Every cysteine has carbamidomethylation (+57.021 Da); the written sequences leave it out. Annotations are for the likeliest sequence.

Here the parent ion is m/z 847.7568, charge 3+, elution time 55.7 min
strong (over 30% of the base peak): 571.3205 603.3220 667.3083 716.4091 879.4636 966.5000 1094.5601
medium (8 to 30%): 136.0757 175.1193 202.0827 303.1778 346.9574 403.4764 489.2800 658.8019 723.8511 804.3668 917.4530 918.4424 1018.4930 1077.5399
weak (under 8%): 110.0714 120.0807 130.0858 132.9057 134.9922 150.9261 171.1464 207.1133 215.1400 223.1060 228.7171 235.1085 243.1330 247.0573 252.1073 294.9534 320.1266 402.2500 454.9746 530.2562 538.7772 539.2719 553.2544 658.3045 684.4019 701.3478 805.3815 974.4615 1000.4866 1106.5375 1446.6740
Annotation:
175.1193	y(1)
303.1778	y(2)
402.2500	y(3)
489.2800	y(4)
603.3220	y(5)
716.4091	y(6)
879.4636	y(7)
966.5000	y(8)
1094.5601	y(9)
243.1330	b(2)
804.3668	b(6)
917.4530	b(7)
1018.4930	b(8)
667.3083	b(11)^2
1446.6740	b(12)
723.8511	b(12)^2
1077.5399	y(9)-17
538.7772	y(9)-18^2
539.2719	y(9)-17^2
1000.4866	b(8)-18
658.3045	b(11)-18^2
658.8019	b(11)-17^2
215.1400	a(2)
202.0827	int(SN)
252.1073	int(HN)
110.0714	immonium H
120.0807	immonium F
136.0757	immonium Y
First choice: LEYHNFLTSNNLQSYLNSVQR selected as M+1 [highly likely]
Theoretical neutral mass: 2539.2455 Da; Share of listed intensity explained: 77%; Source protein: Nucleoporin NUP42 (NUP42, O15504); Location: 160-180; Species: Homo sapiens; Order not shown by the fragments: L1-E2, Y3-F6, S9-N11

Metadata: Sample from Homo sapiens. The protease here was trypsin. Peptide fragmentation: HCD.